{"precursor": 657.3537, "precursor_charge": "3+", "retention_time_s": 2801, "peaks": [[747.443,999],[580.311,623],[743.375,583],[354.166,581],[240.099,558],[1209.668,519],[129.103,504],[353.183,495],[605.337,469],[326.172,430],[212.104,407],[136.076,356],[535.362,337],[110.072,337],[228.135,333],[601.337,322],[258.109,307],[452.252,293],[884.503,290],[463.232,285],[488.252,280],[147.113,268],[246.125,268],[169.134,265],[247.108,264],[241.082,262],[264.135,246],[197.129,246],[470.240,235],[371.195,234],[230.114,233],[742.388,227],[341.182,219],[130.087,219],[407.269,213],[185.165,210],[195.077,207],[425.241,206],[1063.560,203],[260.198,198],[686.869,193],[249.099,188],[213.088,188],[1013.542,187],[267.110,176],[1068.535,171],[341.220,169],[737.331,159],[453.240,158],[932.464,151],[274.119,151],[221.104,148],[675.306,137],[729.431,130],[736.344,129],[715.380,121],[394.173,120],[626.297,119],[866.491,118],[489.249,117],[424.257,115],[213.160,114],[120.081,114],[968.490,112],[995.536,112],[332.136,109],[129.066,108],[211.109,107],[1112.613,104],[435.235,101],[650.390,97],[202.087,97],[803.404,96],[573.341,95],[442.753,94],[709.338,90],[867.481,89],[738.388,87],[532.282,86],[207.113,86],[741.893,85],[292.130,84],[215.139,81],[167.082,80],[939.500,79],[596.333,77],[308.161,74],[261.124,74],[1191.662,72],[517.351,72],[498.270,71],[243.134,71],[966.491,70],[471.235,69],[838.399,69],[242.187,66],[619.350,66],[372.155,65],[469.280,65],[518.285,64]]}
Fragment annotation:
m/z 147.113: y1 +K
m/z 260.198: y2 +L
m/z 407.269: y3 +F
m/z 535.362: y4 +K
m/z 650.390: y5 +D
m/z 747.443: y6 +P
m/z 884.503: y7 +H
m/z 442.753: y7^2
m/z 1013.542: y8 +E
m/z 1112.613: y9 +V
m/z 1209.668: y10 +P
m/z 605.337: y10^2
m/z 686.869: y11^2 +Y
m/z 258.109: b2 +QE
m/z 371.195: b3 +L
m/z 129.103: y1-H2O
m/z 130.087: y1-NH3
m/z 242.187: y2-H2O
m/z 517.351: y4-H2O
m/z 729.431: y6-H2O
m/z 866.491: y7-H2O
m/z 867.481: y7-NH3
m/z 995.536: y8-H2O
m/z 498.270: y8-H2O^2
m/z 1191.662: y10-H2O
m/z 596.333: y10-H2O^2
m/z 741.893: y12-H2O^2
m/z 742.388: y12-NH3^2
m/z 240.099: b2-H2O
m/z 241.082: b2-NH3
m/z 353.183: b3-H2O
m/z 354.166: b3-NH3
m/z 452.252: b4-H2O
m/z 453.240: b4-NH3
m/z 580.311: b5-H2O
m/z 743.375: b6-H2O
m/z 939.500: b8-H2O
m/z 1068.535: b9-H2O
m/z 709.338: b12-H2O^2
m/z 230.114: a2
m/z 169.134: PV-CO internal
m/z 185.165: LV-CO internal
m/z 197.129: PV internal
m/z 213.088: PD internal
m/z 213.160: LV internal
m/z 215.139: EL-CO internal
m/z 228.135: VQ internal
m/z 243.134: EL internal
m/z 249.099: EH-H2O internal
m/z 261.124: YP internal
m/z 264.135: QY-CO internal
m/z 267.110: EH internal
m/z 292.130: QY internal
m/z 308.161: PVE-H2O internal
m/z 326.172: PVE internal
m/z 341.182: PDK internal
m/z 341.220: LVQ internal
m/z 463.232: PVEH internal
m/z 488.252: VQYP internal
m/z 601.337: PDKFL internal
m/z 110.072: Imm-H
m/z 120.081: Imm-F
m/z 136.076: Imm-Y
Proposed peptides:
1) QELVQYPVEHPDKFLK (prob. 0.99)
Modified residues: none; Formula: C92H140N22O26; Monoisotopic mass: 1969.0309 Da; Error: +4.2 ppm; Explained intensity: 76%; Bond coverage: 13 of 15; Protein: Transitional endoplasmic reticulum ATPase (VCP, P55072); Position in protein: 490-505; Protein's organism: Homo sapiens; Observed mass: 1969.039 Da; Residues whose order the peaks leave open: Q1-E2, V4-Q5

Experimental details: Taxon: Homo sapiens. Method used for fragmentation: HCD.